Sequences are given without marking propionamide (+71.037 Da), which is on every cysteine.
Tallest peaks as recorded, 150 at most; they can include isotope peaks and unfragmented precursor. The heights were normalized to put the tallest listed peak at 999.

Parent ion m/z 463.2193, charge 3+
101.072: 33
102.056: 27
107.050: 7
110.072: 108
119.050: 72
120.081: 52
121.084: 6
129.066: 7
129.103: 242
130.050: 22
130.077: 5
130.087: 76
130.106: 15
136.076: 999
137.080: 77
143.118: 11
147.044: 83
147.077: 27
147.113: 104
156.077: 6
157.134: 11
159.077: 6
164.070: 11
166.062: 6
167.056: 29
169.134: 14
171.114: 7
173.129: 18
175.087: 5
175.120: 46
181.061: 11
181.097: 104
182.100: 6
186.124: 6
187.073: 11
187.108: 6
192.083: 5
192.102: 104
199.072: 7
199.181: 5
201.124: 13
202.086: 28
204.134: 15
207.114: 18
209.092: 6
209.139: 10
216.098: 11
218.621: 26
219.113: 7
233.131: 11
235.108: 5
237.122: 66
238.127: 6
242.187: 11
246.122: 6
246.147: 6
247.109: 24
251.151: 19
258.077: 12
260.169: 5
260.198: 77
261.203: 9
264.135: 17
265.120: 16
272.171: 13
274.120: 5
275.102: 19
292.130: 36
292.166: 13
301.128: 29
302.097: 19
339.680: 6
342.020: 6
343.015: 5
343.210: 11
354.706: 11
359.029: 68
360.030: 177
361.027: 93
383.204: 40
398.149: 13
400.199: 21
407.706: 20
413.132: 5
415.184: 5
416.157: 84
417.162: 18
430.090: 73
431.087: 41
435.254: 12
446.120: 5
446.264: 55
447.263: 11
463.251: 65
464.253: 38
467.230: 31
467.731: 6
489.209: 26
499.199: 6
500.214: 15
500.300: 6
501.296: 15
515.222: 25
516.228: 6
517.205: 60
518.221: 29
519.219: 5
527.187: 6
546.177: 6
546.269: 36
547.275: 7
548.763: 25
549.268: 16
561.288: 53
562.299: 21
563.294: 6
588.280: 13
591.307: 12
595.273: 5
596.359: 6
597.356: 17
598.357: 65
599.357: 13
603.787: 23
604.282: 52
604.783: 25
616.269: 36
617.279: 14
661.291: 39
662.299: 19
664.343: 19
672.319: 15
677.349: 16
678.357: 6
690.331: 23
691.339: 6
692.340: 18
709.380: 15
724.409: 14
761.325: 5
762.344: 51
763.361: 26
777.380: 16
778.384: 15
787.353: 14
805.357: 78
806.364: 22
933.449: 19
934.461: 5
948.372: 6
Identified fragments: y1 +K = 147.113, y2 +L = 260.198, y4 +GE = 446.264, y5 +N[Deamidated] = 561.288, y6 +E = 690.331, y7 +D = 805.357, y8 +K = 933.449, y8^2+ = 467.230, y9^2+ +Y = 548.763, b2 +YQ = 292.130, y1-H2O = 129.103, y1-NH3 = 130.087, y2-H2O = 242.187, y6-H2O = 672.319, y7-H2O = 787.353, y10-H2O^2+ = 603.787, y10-NH3^2+ = 604.282, b2-H2O = 274.120, b2-NH3 = 275.102, a2 = 264.135, internal-EN[Deamidated]G = 302.097, internal-N[Deamidated]GEL = 415.184, Q immonium = 101.072, E immonium = 102.056, Y immonium = 136.076, Y immonium 13C = 137.080, y2 13C = 261.203, y4 13C = 447.263, y8^2+ 13C = 467.731, y9^2+ 13C = 549.268, y10-NH3^2+ 13C = 604.783, y6 13C = 691.339, y7 13C = 806.364, y8 13C = 934.461
Best candidate: YQYKDEN[Deamidated]GELK (confidence 99%)
Formula: C61H90N14O23; Precursor mass error: +4.1 ppm; Share of listed intensity explained: 45%; Bonds covered: 8 of 10

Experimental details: Protein digestion was performed with trypsin. What were the spectra measured on? Q Exactive.